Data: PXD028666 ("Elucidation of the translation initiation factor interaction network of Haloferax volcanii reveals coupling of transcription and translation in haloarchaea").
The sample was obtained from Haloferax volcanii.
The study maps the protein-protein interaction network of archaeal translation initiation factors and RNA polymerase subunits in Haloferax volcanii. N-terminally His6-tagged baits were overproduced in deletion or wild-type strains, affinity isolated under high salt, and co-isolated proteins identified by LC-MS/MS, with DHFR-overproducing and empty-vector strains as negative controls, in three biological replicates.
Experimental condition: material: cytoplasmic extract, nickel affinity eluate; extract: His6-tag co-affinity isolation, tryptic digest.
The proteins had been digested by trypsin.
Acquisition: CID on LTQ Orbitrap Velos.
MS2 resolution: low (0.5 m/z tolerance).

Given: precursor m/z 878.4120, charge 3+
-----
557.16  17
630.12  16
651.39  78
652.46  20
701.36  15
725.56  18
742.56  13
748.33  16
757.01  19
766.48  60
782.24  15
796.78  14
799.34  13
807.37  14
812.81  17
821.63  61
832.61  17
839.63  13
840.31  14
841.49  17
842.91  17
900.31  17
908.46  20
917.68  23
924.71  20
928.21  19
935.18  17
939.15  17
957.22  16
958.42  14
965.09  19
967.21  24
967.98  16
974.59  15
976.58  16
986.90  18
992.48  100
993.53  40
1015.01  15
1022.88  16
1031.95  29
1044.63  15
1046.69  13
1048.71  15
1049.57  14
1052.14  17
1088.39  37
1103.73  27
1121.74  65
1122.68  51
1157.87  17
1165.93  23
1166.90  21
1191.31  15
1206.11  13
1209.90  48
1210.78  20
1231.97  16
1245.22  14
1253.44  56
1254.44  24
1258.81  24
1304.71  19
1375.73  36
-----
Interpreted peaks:
630.12 y10^2+
651.39 y5
652.46 y5 isotope
701.36 b7
757.01 b14^2+
766.48 y6
821.63 b15^2+
917.68 b9
967.21 y16^2+
974.59 y8-H2O
1031.95 y17^2+
1046.69 b10
1088.39 y18^2+
1121.74 y9
1122.68 y9 isotope
1209.90 y21^2+
1253.44 y22^2+
1258.81 y10
1304.71 b12
1375.73 b13
Peptide candidates:
1) KSSGVLETDEEEAHELLDAFEER, probability 0.99
Modifications: none; Precursor mass error: +0.1 ppm; Matched intensity: 46%; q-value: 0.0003; Precursor neutral mass: 2632.214 Da